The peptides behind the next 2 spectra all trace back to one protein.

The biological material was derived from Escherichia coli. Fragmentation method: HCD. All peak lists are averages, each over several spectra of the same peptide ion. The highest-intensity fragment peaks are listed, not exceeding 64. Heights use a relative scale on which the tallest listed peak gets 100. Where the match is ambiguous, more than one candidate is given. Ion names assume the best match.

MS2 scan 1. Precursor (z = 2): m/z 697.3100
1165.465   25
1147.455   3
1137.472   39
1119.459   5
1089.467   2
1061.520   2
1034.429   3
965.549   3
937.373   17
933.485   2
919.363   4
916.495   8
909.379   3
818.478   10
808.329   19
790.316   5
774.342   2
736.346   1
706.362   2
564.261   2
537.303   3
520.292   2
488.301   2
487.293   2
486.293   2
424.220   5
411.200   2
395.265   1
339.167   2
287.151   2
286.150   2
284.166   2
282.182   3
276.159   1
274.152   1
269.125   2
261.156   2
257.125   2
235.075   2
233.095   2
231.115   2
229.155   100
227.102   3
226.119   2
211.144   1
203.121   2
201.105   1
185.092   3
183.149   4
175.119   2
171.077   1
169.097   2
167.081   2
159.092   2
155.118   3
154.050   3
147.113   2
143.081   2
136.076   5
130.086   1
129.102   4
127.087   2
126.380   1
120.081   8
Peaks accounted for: {"y2 +PL": 229.155, "b4": 564.261, "b6 +ED": 808.329, "b7 +E": 937.373, "b8 +P": 1034.429, "b9 +M": 1165.465, "y2-H2O": 211.144, "b6-H2O": 790.316, "b7-H2O": 919.363, "b9-H2O": 1147.455, "a2": 233.095, "a7": 909.379, "a9": 1137.472, "internal EP": 227.102, "internal RE": 286.150, "imm F": 120.081}
Proposed sequence: EMFREDEPMPL
Certainty: near certain
Close rivals: nothing close

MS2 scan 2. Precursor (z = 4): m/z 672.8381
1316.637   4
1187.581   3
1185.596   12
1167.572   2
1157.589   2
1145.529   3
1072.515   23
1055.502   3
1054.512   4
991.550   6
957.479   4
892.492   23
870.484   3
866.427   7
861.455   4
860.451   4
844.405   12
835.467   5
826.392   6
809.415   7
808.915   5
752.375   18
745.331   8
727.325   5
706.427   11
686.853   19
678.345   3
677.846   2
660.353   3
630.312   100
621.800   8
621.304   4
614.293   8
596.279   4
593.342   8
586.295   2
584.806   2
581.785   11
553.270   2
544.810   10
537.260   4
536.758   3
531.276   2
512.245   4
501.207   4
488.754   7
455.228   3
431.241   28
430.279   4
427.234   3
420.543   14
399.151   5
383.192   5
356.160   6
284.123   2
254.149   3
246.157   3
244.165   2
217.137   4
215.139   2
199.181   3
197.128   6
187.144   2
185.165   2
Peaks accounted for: {"y7++": 431.241, "y8++ +D": 488.754, "y9++ +E": 553.270, "y10++ +G": 581.785, "y11++ +P": 630.312, "y11+++": 420.543, "y12++ +L": 686.853, "y13++ +M": 752.375, "y14++ +L": 808.915, "y15++ +D": 866.427, "b4": 501.207, "b5 +L": 614.293, "b6 +M": 745.331, "b7 +V": 844.405, "b8 +L": 957.479, "b9 +D": 1072.515, "b9++": 536.758, "b10 +L": 1185.596, "b11 +M": 1316.637, "y10-NH3": 1145.529, "y11-H2O++": 621.304, "y11-NH3++": 621.800, "y12-H2O++": 677.846, "y12-NH3++": 678.345, "b5-H2O": 596.279, "b6-H2O": 727.325, "b7-H2O": 826.392, "b9-H2O": 1054.512, "b10-H2O": 1167.572, "a5": 586.295, "a10": 1157.589, "internal PGE": 284.123, "internal PGED": 399.151, "b9++ isotope": 537.260, "y14++ isotope": 809.415, "b9-H2O isotope": 1055.502}
Proposed sequence: ESFHLMVLDLMLPGEDGLSIC[Carbamidomethyl]RR
Certainty: near certain
Close rivals: nothing close

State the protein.
DNA-binding dual transcriptional regulator OmpR (ompR, P0AA16).

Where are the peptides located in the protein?
ESFHLMVLDLMLPGEDGLSICRR (47-69), EMFREDEPMPL (151-161).

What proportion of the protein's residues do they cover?
34 of 239 residues, which is 14%.